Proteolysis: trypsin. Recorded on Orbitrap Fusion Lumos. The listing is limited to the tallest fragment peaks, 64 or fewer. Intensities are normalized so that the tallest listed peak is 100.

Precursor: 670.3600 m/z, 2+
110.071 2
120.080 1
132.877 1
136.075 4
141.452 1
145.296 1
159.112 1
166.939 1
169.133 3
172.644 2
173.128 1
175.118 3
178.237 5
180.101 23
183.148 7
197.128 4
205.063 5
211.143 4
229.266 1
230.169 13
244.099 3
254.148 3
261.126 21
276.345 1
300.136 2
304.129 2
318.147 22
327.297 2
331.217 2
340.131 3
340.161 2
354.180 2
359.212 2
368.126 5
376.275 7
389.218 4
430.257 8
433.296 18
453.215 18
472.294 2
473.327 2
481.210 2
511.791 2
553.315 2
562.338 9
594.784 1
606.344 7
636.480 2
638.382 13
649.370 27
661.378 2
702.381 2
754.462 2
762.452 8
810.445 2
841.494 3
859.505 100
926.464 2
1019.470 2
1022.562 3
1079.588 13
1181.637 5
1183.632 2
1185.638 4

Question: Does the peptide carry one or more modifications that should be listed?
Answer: Yes - oxidation on M2 and a TMT 6/10/11-plex tag on K10.

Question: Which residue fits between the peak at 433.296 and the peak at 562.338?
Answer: gap=129.042; residue=glutamate (E); residue mass=129.043

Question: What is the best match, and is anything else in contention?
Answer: LM(+15.99)GYPLSEGK(+229.16)
Confidence: 0.99
Other contenders: -

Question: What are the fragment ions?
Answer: 859.505 y6+; 649.370 y4+; 318.147 b3+; 261.126 b2+; 433.296 y2+; 453.215 a4+; 1079.588 y8+; 230.169 intact tag; 562.338 y3+; 762.452 y5+; 430.257 y6++; 376.275 y1+; 183.148 internal PL-CO; 368.126 internal M(+15.99)GY; 205.063 internal M(+15.99)G; 136.075 immonium Y; 197.128 b2-CH4SO+; 211.143 internal PL; 254.148 b3-CH4SO+; 841.494 y6-H2O+; 1022.562 y7+; 481.210 b4+; 511.791 y7++; 300.136 b3-H2O+

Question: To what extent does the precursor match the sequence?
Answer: Calc. m/z 670.3601, error -0.1 ppm.

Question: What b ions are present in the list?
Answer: b2, b3 and b4.

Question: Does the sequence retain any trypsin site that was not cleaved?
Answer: No site was missed.

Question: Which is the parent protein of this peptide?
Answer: Carboxylic ester hydrolase (CES1, A0ABI7W0T3), residues 339 to 348; number of other genes with the same peptide: 1.